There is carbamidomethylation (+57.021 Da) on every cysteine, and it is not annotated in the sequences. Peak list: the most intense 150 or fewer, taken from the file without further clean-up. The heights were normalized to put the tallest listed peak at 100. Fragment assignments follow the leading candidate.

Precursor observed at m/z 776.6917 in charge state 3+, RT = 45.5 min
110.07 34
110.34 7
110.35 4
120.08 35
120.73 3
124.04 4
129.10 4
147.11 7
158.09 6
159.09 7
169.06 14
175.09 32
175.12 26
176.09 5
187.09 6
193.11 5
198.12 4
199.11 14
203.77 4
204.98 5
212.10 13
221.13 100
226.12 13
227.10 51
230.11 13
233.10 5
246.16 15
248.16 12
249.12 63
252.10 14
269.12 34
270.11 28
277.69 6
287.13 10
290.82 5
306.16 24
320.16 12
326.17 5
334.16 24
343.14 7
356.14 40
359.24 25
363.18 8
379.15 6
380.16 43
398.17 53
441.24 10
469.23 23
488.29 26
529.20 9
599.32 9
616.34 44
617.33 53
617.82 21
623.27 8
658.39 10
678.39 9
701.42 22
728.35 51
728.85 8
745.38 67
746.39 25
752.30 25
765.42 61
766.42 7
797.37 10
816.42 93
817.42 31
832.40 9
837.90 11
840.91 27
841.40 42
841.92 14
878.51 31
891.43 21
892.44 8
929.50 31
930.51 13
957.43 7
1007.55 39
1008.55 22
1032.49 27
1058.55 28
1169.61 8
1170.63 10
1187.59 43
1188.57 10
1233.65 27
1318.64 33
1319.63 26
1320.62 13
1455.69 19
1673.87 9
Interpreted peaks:
y(1) +R 175.12
y(2) +A 246.16
y(3) +I 359.24
y(4) +E 488.29
y(5) +Q 616.34
y(6) +E 745.38
y(7) +A 816.42
y(8) +L 929.50
y(9) +E 1058.55
y(10) +E 1187.59
y(11) +M 1318.64
y(12) +H 1455.69
y(12)(2+) 728.35
y(14)(2+) +PQ 840.91
y(15)(2+) +T 891.43
y(1)-NH3 158.09
y(5)-NH3 599.32
b(2)-H2O 169.06
b(3)-H2O 270.11
b(4)-H2O 398.17
b(5)-H2O 529.20
GTQ-H2O internal 269.12
GTQ internal 287.13
PQH internal 363.18
PQHMEE internal 752.30
H immonium 110.07
y(12)(2+)+i 728.85
y(6)+i 746.39
y(7)+i 817.42
y(8)+i 930.51
Candidates:
#1 EGTQMTPQHMEELAEQEIAR	high, 99%
Molecular formula: C95H154N28O36S2 | Intensity explained: 43% | Bond coverage: 14 of 19 | Protein match: Cyclic AMP-responsive element-binding protein 3 (CREB3, O43889) | Organism: Homo sapiens | Order not fixed by the main ion series: E1-M5, P7-Q8

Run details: Organism of origin: Homo sapiens. For digestion, trypsin was used. These are HCD spectra.